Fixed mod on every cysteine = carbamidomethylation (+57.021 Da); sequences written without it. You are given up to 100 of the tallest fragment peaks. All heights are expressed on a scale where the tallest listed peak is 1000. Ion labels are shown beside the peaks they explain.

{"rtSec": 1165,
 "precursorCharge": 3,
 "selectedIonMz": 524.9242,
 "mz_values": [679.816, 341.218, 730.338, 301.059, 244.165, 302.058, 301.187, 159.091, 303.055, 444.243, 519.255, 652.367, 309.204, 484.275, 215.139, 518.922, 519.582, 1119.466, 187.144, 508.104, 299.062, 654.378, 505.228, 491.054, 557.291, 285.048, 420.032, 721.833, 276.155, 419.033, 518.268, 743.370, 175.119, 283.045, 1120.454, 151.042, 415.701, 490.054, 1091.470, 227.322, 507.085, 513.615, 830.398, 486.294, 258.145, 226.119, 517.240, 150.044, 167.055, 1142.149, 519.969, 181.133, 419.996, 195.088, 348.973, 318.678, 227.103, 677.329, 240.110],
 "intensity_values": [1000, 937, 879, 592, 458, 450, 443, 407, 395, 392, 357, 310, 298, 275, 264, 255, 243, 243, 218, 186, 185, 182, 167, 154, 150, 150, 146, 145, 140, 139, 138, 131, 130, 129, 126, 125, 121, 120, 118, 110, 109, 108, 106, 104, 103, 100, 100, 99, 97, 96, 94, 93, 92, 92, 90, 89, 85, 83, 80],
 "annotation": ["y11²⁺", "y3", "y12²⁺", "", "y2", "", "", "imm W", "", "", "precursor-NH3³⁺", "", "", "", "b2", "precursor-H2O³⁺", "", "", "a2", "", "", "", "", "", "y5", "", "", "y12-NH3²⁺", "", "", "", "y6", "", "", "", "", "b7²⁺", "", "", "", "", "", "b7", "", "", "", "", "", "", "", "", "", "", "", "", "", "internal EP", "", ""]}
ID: ITCRNGQWSEPPK (secure)
Calculated mass: 1571.7515 Da | Precursor mass error: -0.4 ppm | Matched intensity: 42% | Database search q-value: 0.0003 | Residues whose order the peaks leave open: C3-Q7, S9-E10, P12-K13

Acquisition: The sample: material: plasma. The peptides result from digestion with trypsin. The fragments were produced by HCD.